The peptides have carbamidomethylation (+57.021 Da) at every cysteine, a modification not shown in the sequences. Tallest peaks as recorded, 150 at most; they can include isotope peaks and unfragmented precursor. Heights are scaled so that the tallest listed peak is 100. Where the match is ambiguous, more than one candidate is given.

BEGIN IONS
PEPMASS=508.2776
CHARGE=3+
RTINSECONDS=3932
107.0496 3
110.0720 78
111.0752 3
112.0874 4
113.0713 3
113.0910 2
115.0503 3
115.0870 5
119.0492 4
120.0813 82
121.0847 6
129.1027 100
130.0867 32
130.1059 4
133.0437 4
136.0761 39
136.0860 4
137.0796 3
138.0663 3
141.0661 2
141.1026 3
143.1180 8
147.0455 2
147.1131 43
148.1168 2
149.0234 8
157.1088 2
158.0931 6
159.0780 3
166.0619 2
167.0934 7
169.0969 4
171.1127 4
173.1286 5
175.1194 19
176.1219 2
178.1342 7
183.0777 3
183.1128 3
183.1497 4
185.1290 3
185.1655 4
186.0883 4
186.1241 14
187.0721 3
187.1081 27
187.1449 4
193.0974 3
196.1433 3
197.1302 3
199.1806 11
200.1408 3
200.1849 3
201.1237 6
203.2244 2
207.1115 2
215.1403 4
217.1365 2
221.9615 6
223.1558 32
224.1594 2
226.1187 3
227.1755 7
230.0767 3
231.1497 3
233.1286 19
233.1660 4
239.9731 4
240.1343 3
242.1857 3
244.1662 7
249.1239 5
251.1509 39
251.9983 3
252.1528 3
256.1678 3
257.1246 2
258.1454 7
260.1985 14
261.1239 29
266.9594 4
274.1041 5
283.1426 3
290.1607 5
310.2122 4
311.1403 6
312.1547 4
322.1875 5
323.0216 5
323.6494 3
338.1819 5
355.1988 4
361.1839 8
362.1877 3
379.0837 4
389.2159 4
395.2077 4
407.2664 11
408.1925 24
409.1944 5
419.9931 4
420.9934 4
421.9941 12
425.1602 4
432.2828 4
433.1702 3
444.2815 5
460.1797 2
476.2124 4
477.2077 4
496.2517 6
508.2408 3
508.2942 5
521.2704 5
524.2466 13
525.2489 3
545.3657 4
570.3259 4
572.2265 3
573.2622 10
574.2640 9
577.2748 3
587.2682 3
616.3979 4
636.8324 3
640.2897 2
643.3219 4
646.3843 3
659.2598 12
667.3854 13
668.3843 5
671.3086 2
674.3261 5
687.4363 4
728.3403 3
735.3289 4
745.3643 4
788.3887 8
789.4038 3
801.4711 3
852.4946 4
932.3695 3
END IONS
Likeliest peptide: HLSGEFGKPYFIK
Match probability: 0.99
Mods: none | Elemental formula: C74H107N17O18 | Monoisotopic mass: 1521.7980 Da | Mass error: +8.5 ppm | Backbone bonds with an ion: 11 of 12 | Neutral mass: 1521.811 Da | Stretches of unproven order: H1-L2
Peak identities:
m/z 110.0720: imm H
m/z 111.0752: imm H M+1
m/z 120.0813: imm F
m/z 121.0847: imm F M+1
m/z 129.1027: y1-H2O
m/z 130.0867: y1-NH3
m/z 130.1059: y1-H2O M+1
m/z 136.0761: imm Y
m/z 137.0796: imm Y M+1
m/z 147.1131: y1
m/z 148.1168: y1 M+1
m/z 159.0780: int(GE-CO)
m/z 173.1286: int(LS-CO)
m/z 183.1128: int(LS-H2O)
m/z 186.1241: int(GK)
m/z 187.0721: int(GE)
m/z 201.1237: int(LS)
m/z 223.1558: a2
m/z 224.1594: a2 M+1
m/z 233.1286: int(PY-CO)
m/z 240.1343: int(LSG-H2O)
m/z 242.1857: y2-H2O
m/z 251.1509: b2
m/z 252.1528: b2 M+1
m/z 258.1454: int(LSG)
m/z 260.1985: y2
m/z 261.1239: int(PY)
m/z 274.1041: int(SGE)
m/z 283.1426: int(YF-CO)
m/z 311.1403: int(YF)
m/z 338.1819: b3
m/z 395.2077: b4
m/z 407.2664: y3
m/z 408.1925: int(PYF)
m/z 409.1944: int(PYF) M+1
m/z 496.2517: a5
m/z 524.2466: b5
m/z 525.2489: b5 M+1
m/z 570.3259: y4
m/z 636.8324: y11 2+
m/z 643.3219: a6
m/z 667.3854: y5
m/z 668.3843: y5 M+1
m/z 671.3086: b6
m/z 728.3403: b7
m/z 852.4946: y7

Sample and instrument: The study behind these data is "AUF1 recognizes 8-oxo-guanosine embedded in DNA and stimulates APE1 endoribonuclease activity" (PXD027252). The biological source of the sample is Homo sapiens. The protease here was trypsin. Instrument = Q Exactive; fragmentation = HCD.